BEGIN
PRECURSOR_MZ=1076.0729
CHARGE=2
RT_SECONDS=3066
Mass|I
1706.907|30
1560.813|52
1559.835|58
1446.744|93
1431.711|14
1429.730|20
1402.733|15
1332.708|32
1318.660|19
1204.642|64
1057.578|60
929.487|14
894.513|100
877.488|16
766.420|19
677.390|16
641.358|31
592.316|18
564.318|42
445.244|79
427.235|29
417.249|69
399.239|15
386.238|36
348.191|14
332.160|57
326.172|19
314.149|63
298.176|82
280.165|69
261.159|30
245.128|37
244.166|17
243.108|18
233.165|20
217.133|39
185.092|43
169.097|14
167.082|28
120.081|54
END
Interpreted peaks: 386.238: y4+; 641.358: y7+; 894.513: y9+; 1057.578: y10+; 1204.642: y11+; 1332.708: y12+; 1446.744: y13+; 1559.835: y14+; 1706.907: y15+; 245.128: b2+; 332.160: b3+; 445.244: b4+; 592.316: b5+; 877.488: y9-NH3+; 1429.730: y13-NH3+; 314.149: b3-H2O+; 427.235: b4-H2O+; 929.487: b8-H2O+; 217.133: a2+; 417.249: a4+; 564.318: a5+; 167.082: internal-PS-H2O; 169.097: internal-PA; 185.092: internal-PS; 233.165: internal-LF-CO; 243.108: internal-NQ; 261.159: internal-LF; 280.165: internal-PSL-H2O; 298.176: internal-PSL; 348.191: internal-SLF; 120.081: Imm-F
Ranking:
- FPSLFINQFYPRPGTPAAK | 99%
Mods: none | Chemical formula: C104H151N25O25 | Theoretical neutral mass: 2150.1313 Da | Precursor mass error: -0.0 ppm | Observed mass: 2150.131 Da

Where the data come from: Sample conditions: run type: standard. Peptide fragmentation: HCD. The sample consists of synthetic peptides.